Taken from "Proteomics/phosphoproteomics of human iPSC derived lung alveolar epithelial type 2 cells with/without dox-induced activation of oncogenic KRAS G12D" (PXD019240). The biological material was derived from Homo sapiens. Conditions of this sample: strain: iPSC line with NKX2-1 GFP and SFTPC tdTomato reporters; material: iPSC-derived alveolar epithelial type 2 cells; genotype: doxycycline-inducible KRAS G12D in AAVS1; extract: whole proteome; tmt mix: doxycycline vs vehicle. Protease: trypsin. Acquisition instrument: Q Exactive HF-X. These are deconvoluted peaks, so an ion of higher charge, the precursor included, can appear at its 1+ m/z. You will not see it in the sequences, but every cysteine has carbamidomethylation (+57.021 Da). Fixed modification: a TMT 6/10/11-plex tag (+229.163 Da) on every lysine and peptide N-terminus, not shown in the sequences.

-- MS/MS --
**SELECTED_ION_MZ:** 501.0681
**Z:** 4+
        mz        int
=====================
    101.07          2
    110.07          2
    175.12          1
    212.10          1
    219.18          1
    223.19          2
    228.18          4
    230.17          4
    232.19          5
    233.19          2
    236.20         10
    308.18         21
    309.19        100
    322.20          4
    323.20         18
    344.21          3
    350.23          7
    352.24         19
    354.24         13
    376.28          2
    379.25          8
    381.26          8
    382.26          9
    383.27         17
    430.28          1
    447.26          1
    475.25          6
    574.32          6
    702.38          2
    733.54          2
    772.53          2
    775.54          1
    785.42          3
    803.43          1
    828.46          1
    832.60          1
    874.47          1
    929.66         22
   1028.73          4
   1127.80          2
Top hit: NMVQTAVVPVKK
Reliability: secure, 99%
Competing matches: none in contention
PTMs: only the fixed ones | Calculated mass: 2000.2425 Da | Bonds covered: 11 of 11 | Protein match: Nuclear inhibitor of protein phosphatase 1 (PPP1R8, Q12972) | Protein's organism: Homo sapiens | Observed mass: 2000.243 Da | Order not shown by the fragments: none
Peak assignments: 929.66 [y4], 574.32 [b3], 475.25 [b2], 230.17 [intact tag], 1028.73 [y5], 344.21 [b1], 785.42 [b5-H2O], 376.28 [y1], 1127.80 [y6], 733.54 [y2], 702.38 [b4], 101.07 [Imm-Q], 832.60 [y3], 803.43 [b5], 874.47 [b6], 447.26 [a2]